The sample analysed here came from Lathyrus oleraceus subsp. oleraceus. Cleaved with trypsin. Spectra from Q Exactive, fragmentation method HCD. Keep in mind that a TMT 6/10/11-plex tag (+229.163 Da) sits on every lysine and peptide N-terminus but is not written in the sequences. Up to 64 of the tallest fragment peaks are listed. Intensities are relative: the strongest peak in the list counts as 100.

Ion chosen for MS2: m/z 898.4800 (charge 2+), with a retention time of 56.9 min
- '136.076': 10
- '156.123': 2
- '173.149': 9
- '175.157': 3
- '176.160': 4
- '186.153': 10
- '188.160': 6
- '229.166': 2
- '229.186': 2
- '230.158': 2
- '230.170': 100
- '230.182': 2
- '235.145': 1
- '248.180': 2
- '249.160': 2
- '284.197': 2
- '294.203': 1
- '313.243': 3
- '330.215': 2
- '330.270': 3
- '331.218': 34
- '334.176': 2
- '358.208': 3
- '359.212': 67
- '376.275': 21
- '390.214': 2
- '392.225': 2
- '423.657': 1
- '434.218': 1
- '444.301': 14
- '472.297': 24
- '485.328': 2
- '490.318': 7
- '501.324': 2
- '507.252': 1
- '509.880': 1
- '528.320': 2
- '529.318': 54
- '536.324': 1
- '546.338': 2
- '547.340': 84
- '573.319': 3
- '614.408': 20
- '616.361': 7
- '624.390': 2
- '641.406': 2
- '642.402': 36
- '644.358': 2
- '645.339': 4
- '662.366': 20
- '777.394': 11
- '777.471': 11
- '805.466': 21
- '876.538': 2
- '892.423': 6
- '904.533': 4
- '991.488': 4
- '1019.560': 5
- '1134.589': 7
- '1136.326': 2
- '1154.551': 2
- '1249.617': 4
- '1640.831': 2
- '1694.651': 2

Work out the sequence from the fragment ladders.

Neutral mass 1794.945 Da (precursor m/z 898.4800, 2+).

y fragments, read from the C-terminus, starting with one water and one proton (19.018):
y1 376.275: +357.257 = K(+229.16)
y2 490.318: +114.043 = N
y3 547.340: +57.022 = G
y4 662.366: +115.026 = a mass that would fit D
y5 777.394: +115.028 = D
y6 892.423: +115.029 = D
y7 991.488: +99.065 = V
y8 1154.551: +163.063 = Y
Gap between the last y ion and the whole peptide (MH+): 641.40 = a gap (residues unknown)

The b ladder begins at 1.007 (a proton) and is read from the N-terminus:
b1 359.212: +358.205 = E with the terminal +229.16
b2 472.297: +113.085 = L/I
b3 529.318: +57.021 = G
b4 642.402: +113.084 = L/I
b5 805.466: +163.064 = Y
b6 904.533: +99.067 = V
b7 1019.560: +115.027 = D
b8 1134.589: +115.029 = D
b9 1249.617: +115.028 = a mass that would fit D
Spacing between the final b ion and MH+ minus water: 528.33 = a gap (residues unknown)

These singly charged ions give only part of the sequence: ELGLYVDD(115.028 Da)GNK. L = Leu or Ile.

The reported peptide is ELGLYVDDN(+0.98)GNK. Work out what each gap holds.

115.028 Da is N(+0.98), whose residues add up to 115.027.
The whole peptide comes to 1794.941 Da, against 1794.945 measured.

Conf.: confident
Fragment annotation:
ion	m/z
y1	376.28
y2	490.32
y3	547.34
y4	662.37
y5	777.39
y6	892.42
y7	991.49
y8	1154.55
b1	359.21
b2	472.30
b3	529.32
b4	642.40
b5	805.47
b6	904.53
b7	1019.56
b8	1134.59
b9	1249.62
y4-H2O	644.36
y4-NH3	645.34
b4-H2O	624.39
a1	331.22
a2	444.30
a3	501.32
a4	614.41
a5	777.47
a6	876.54
internal-LGL	284.20
internal-GLY	334.18
imm(Y)	136.08
whole tag	230.17